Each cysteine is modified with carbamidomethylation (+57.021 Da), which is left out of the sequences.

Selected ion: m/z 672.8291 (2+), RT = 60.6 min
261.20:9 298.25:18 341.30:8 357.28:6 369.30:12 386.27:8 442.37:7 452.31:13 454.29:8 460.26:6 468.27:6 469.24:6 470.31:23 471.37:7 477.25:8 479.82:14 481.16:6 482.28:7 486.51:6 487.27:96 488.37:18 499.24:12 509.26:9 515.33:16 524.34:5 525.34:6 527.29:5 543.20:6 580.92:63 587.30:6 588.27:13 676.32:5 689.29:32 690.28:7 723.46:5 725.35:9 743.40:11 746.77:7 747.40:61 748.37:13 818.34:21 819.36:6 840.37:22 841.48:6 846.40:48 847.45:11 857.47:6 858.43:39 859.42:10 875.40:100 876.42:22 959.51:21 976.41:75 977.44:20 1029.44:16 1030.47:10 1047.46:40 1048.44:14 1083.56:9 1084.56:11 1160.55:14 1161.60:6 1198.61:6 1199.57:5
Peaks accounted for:
261.20	y2
487.27	y4
689.29	y6
818.34	y7
875.40	y8
976.41	y9
1047.46	y10
524.34	y10^2
1160.55	y11
580.92	y11^2
298.25	b3
369.30	b4
470.31	b5
527.29	b6
743.40	b8
858.43	b9
1084.56	b11
1198.61	b12
857.47	y8-H2O
479.82	y9-H2O^2
1029.44	y10-H2O
515.33	y10-H2O^2
452.31	b5-H2O
509.26	b6-H2O
725.35	b8-H2O
840.37	b9-H2O
341.30	a4
442.37	a5
471.37	b5 iso1
488.37	y4 iso1
690.28	y6 iso1
819.36	y7 iso1
841.48	b9-H2O iso1
859.42	b9 iso1
876.42	y8 iso1
977.44	y9 iso1
1048.44	y10 iso1
1161.60	y11 iso1
1199.57	b12 iso1
Top hit: ALLATGESDPENK (prob. 90%)
Mods: none
Molecular formula: C56H93N15O23
Matched intensity: 73%
Species: Bdellovibrio bacteriovorus
Observed mass: 1343.644 Da
Residues whose order the peaks leave open: A1-L2, P10-E11

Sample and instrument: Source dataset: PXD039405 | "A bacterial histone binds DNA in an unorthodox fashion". The sample: organism: Bdellovibrio bacteriovorus; material: cells; extract: sucrose gradient top fraction (soluble cytosolic proteins); method: LTQ Orbitrap Velos, CID, 120 min stepped gradient. Enzymatic digestion was performed using trypsin. Tandem mass spectra were obtained by CID. Fragments were measured at unit resolution, so match them within 0.5 m/z.